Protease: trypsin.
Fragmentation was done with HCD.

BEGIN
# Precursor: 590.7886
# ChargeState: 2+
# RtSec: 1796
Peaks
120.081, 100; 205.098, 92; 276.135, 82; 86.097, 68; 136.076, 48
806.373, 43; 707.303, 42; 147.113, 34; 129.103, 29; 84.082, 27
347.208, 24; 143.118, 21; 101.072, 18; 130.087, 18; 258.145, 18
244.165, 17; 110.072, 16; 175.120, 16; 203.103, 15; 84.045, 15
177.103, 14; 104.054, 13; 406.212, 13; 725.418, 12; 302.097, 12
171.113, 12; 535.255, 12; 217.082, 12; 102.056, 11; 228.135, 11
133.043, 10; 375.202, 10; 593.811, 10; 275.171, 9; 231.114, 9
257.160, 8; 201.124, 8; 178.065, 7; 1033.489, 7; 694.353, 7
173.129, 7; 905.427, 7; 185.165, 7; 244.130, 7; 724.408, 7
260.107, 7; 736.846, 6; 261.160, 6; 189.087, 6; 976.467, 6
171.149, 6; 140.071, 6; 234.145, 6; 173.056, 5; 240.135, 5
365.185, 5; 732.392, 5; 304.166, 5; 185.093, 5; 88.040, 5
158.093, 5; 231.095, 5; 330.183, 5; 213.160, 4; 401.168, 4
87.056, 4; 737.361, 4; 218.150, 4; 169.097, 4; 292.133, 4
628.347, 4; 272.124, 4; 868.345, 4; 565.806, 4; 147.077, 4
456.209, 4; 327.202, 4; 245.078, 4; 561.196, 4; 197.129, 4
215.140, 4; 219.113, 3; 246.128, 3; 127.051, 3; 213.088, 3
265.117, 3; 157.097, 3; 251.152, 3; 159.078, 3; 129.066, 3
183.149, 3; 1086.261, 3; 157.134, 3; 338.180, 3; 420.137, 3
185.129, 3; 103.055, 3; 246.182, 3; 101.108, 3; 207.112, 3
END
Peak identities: y1 +K (147.113); y2 +Q (275.171); y3 +M (406.212); y4 +E (535.255); y6 +GD (707.303); y7 +V (806.373); y10 +GAV (1033.489); b2 +FG (205.098); b3 +A (276.135); b4 +V (375.202); y1-H2O (129.103); y1-NH3 (130.087); y2-H2O (257.160); y2-NH3 (258.145); a2 (177.103); a4 (347.208); GA internal (129.066); AV-CO internal (143.118); VG internal (157.097); AV internal (171.113); GD internal (173.056); DE-CO internal (217.082); GAV internal (228.135); DE internal (245.078); MQ internal (260.107); VGD internal (272.124); GDE internal (302.097); GAVV internal (327.202); VGDE internal (401.168); Imm-E-H2O (84.045); Imm-K-NH3 (84.082); Imm-D (88.040); Imm-Q (101.072); Imm-K (101.108); Imm-E (102.056); Imm-M (104.054); Imm-F (120.081)
Sequence: FGAVVGDEMQK
Assignment confidence: very high
PTMs: none
Theoretical neutral mass: 1179.5594 Da
Mass error: +2.7 ppm
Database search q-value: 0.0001
Stretches of unproven order: G6-D7